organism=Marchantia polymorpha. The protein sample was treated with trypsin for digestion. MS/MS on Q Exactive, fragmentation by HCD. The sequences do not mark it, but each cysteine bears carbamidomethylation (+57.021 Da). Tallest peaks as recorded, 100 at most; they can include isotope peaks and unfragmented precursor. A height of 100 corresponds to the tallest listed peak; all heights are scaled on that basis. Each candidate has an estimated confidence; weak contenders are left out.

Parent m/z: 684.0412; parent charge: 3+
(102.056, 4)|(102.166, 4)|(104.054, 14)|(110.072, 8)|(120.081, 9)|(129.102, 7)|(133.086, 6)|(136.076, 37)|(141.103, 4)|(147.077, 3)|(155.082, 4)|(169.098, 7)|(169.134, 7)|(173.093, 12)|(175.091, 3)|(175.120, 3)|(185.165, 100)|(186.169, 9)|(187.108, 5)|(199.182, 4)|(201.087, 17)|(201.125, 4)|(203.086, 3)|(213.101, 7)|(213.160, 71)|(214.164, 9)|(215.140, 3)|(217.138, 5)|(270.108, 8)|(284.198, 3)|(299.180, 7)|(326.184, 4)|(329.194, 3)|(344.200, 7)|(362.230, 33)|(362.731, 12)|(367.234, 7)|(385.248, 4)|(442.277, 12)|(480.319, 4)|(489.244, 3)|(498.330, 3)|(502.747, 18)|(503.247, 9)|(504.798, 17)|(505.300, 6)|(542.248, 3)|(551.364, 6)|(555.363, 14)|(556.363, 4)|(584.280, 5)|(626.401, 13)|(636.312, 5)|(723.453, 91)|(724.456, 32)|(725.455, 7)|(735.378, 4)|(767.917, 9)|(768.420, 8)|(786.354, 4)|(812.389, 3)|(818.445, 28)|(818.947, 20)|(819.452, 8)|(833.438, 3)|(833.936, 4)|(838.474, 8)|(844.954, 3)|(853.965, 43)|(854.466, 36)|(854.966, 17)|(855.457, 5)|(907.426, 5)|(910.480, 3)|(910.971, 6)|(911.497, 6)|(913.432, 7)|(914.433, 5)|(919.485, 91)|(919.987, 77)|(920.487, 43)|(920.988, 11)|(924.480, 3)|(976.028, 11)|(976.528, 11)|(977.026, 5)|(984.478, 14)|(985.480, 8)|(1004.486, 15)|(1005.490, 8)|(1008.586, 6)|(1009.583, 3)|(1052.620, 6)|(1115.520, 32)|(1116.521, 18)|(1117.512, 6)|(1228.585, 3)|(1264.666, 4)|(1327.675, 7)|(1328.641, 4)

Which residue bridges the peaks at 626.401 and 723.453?
A residue mass of 97.053, that of proline (P), matches the observed gap of 97.052.

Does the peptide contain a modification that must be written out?
Modifications to report: none.

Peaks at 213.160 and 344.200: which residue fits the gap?
The spacing comes out at 131.040. That corresponds to methionine (M), residue mass 131.040.

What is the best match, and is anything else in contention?
VLMATNRPDTLDPALLRPG
Reliability: firm, 99%

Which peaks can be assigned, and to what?
104.054 [imm(M)] | 141.103 [internal PA-CO] | 155.082 [y2-H2O] | 169.098 [internal PA] | 173.093 [y2] | 175.091 [internal MA-CO] | 185.165 [a2] | 186.169 [a2 13C] | 203.086 [internal MA] | 213.160 [b2] | 214.164 [b2 13C] | 215.140 [internal TL] | 329.194 [y3] | 344.200 [b3] | 362.230 [y7++] | 362.731 [y7++ 13C] | 442.277 [y4] | 542.248 [internal PDTLD] | 551.364 [internal PALLR] | 555.363 [y5] | 556.363 [y5 13C] | 626.401 [y6] | 723.453 [y7] | 724.456 [y7 13C] | 725.455 [y7 13C2] | 767.917 [y14++] | 768.420 [y14++ 13C] | 818.445 [y15++] | 818.947 [y15++ 13C] | 819.452 [y15++ 13C2] | 838.474 [y8] | 844.954 [y16-H2O++] | 853.965 [y16++] | 854.466 [y16++ 13C] | 854.966 [y16++ 13C2] | 910.480 [y17-H2O++] | 910.971 [y17-NH3++] | 919.485 [y17++] | 919.987 [y17++ 13C] | 920.487 [y17++ 13C2] | 920.988 [y17++ 13C3] | 976.028 [y18++] | 976.528 [y18++ 13C] | 977.026 [y18++ 13C2] | 1052.620 [y10] | 1327.675 [b12]

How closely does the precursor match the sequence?
Error -1.1 ppm vs. calculated m/z 684.0420.

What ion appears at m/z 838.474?
Assignment for m/z 838.474: y8, i.e. the last 8 residues (DPALLRPG), charge 1+.